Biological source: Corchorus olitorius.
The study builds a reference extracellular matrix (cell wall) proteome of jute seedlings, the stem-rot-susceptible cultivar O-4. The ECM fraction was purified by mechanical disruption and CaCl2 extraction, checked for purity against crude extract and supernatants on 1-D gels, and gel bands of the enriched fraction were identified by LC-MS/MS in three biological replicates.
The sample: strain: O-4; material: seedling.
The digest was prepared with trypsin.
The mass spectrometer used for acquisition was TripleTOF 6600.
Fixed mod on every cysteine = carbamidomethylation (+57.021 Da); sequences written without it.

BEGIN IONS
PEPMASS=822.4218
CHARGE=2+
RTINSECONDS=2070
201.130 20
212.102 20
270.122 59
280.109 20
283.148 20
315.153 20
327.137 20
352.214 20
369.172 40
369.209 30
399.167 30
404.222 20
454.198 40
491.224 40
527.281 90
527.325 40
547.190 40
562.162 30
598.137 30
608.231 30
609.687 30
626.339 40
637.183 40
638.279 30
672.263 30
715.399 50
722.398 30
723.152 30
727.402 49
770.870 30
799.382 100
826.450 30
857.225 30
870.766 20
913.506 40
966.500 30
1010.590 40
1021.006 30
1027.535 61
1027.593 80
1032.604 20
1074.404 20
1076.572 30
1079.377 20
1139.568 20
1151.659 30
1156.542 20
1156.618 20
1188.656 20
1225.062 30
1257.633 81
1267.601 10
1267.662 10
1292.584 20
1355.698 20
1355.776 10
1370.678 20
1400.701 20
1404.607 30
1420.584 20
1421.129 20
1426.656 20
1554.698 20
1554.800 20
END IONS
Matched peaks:
369.209,y3
527.281,y5
626.339,y6
727.402,y7
826.450,y8
913.506,y9
1027.535,y10
1156.618,y11
1257.633,y12
201.130,b2
1139.568,y11-NH3
1426.656,y13-NH3
1355.698,b13-NH3
Top candidate: VTWTENSVTVTGPPR
Posterior probability: 99%
PTMs: none | Formula: C72H114N20O24 | Monoisotopic mass: 1642.8315 Da | Share of listed intensity explained: 26% | Taxon: Corchorus olitorius | Stretches of unproven order: V1-T2, T11-G12, P13-R15